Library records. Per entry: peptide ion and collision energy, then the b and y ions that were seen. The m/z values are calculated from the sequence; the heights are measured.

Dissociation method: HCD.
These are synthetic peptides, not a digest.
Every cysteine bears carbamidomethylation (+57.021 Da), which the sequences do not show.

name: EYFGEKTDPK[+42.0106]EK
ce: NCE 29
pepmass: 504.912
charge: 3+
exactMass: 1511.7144
mz: [147.113, 272.160, 276.155, 293.113, 444.245, 446.261, 508.767, 537.277, 543.314, 610.812, 658.341, 692.343, 759.388, 887.483]
rel: [5, 17, 6, 6, 22, 5, 6, 100, 73, 83, 9, 7, 20, 5]
label: ["y1", "y4++", "y2", "b2", "y7++", "y3", "y8++", "y9++", "y4", "y10++", "y5", "y11++", "y6", "y7"]

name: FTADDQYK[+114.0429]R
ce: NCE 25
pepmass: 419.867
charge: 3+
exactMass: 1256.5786
mz: [175.119, 209.132, 249.123, 290.664, 320.160, 354.693, 412.206, 417.257, 435.187, 469.720, 505.239, 550.214, 555.762, 580.320, 678.273, 708.379, 823.406, 938.433, 1009.470]
rel: [41, 2, 53, 8, 2, 7, 20, 78, 14, 38, 86, 16, 67, 100, 9, 22, 31, 42, 3]
label: ["y1", "y2++", "b2", "y3++", "b3", "y4++", "y5++", "y2", "b4", "y6++", "y7++", "b5", "y8++", "y3", "b6", "y4", "y5", "y6", "y7"]

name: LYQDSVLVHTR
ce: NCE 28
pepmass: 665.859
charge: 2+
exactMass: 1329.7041
mz: [175.119, 276.167, 277.155, 405.213, 413.226, 512.294, 520.240, 527.786, 528.280, 609.317, 625.378, 724.446, 811.478, 926.505, 1054.564, 1055.552, 1217.627]
rel: [28, 17, 39, 18, 64, 44, 6, 60, 23, 57, 58, 18, 56, 100, 80, 44, 6]
label: ["y1", "y2", "b2", "b3", "y3", "y4", "b4", "y9++", "b9++", "y10++", "y5", "y6", "y7", "y8", "y9", "b9", "y10"]

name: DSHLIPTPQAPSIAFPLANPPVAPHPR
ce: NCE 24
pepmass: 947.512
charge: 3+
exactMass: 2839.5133
mz: [272.172, 340.125, 387.224, 435.751, 453.209, 492.772, 495.256, 506.283, 530.775, 566.293, 577.320, 622.817, 633.359, 679.359, 706.893, 714.878, 742.412, 764.394, 773.442, 788.412, 836.938, 870.494, 890.996, 893.480, 926.515, 928.999, 984.537, 986.020, 989.505, 1039.071, 1055.574, 1060.542, 1089.595, 1138.121, 1168.659, 1194.663, 1244.627, 1251.205, 1265.711, 1357.711, 1412.780, 1428.748, 1483.817, 1575.817, 1780.986, 1971.033]
rel: [5, 14, 3, 39, 57, 6, 8, 8, 3, 88, 6, 1, 34, 5, 13, 23, 1, 5, 16, 18, 9, 57, 8, 6, 3, 8, 25, 6, 4, 14, 12, 12, 1, 100, 4, 14, 1, 3, 31, 3, 5, 8, 4, 17, 4, 3]
label: ["y2", "b3", "y7++", "y8++", "b4", "y9++", "b9++", "y4", "b10++", "b5", "y5", "b12++", "y12++", "b13++", "y13++", "b14++", "y14++", "b7", "y7", "b15++", "b16++", "y8", "y17++", "b17++", "y18++", "b18++", "y9", "b19++", "b9", "y20++", "y10", "b10", "y21++", "y22++", "y11", "y23++", "b12", "y24++", "y12", "b13", "y13", "b14", "y14", "b15", "y17", "b19"]

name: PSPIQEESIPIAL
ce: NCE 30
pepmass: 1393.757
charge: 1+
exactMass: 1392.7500
mz: [185.092, 282.145, 395.229, 413.276, 523.287, 652.330, 781.373, 868.405, 981.489, 1078.542, 1191.626]
rel: [10, 10, 47, 26, 59, 60, 87, 100, 46, 14, 9]
label: ["b2", "b3", "b4", "y4", "b5", "b6", "b7", "b8", "b9", "b10", "b11"]

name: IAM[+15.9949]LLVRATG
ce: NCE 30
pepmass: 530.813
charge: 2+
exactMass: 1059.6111
mz: [177.087, 185.128, 248.124, 332.164, 404.225, 407.254, 438.752, 442.773, 445.248, 474.271, 493.297, 503.294, 558.332, 616.378, 729.462, 813.502, 876.497, 884.539, 947.534]
rel: [7, 39, 2, 56, 35, 17, 34, 14, 23, 15, 4, 79, 8, 98, 100, 11, 51, 8, 32]
label: ["y2", "b2", "y3", "b3", "y4", "b7++", "y8++", "b8++", "b4", "y9++", "b9++", "y5", "b5", "y6", "y7", "b7", "y8", "b8", "y9"]

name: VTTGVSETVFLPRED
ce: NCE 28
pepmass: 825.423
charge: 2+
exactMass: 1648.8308
mz: [201.123, 359.193, 458.261, 516.241, 629.325, 674.336, 775.383, 776.394, 875.462, 976.510, 1105.552, 1192.584, 1291.653, 1348.674, 1449.722]
rel: [12, 25, 10, 100, 30, 11, 10, 54, 19, 40, 22, 79, 14, 8, 11]
label: ["b2", "b4", "b5", "y4", "y5", "b7", "b8", "y6", "y7", "y8", "y9", "y10", "y11", "y12", "y13"]